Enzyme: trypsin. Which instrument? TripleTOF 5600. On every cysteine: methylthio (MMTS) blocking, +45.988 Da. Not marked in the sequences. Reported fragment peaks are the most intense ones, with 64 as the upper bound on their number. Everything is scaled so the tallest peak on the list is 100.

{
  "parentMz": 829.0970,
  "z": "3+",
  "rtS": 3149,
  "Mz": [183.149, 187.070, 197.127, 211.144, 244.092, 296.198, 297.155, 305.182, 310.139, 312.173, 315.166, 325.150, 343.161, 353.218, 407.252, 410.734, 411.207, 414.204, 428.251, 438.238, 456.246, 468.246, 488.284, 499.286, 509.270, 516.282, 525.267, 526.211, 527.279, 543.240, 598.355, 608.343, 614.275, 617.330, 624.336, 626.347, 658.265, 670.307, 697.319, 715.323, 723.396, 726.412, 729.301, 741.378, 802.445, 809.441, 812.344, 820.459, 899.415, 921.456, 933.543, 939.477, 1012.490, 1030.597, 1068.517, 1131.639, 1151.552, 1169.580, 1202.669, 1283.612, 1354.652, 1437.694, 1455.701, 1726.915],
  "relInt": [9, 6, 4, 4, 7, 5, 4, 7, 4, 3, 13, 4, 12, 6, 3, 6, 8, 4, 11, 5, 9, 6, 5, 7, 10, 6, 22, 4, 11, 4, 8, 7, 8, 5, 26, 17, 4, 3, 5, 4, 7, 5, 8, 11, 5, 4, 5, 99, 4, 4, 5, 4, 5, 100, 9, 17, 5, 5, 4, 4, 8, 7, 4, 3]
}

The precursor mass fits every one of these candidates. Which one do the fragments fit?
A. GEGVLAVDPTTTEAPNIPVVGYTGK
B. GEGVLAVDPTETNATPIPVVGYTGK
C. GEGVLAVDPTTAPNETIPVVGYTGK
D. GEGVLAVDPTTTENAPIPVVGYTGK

Best fit: B

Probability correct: 99%
Peaks accounted for:
int PI-28	183.149
b2	187.070
int PV	197.127
int PI	211.144
b3	244.092
int PVV	296.198
y3	305.182
a4	315.166
b4-18	325.150
b4	343.161
int PVVG	353.218
y8^2	410.734
a5	428.251
b5-18	438.238
b5	456.246
y4	468.246
a6	499.286
b6-18	509.270
int PVVGY	516.282
y5	525.267
b6	527.279
int PTETN	543.240
a7	598.355
b7-18	608.343
int PTETNA	614.275
int PVVGYT	617.330
y6	624.336
b7	626.347
y7	723.396
b8	741.378
y8-18	802.445
y8	820.459
b10-18	921.456
y9	933.543
b10	939.477
y10	1030.597
b11	1068.517
y11	1131.639
b12-18	1151.552
b12	1169.580
y12	1202.669
b13	1283.612
b14	1354.652
b15-18	1437.694
b15	1455.701
y17-18	1726.915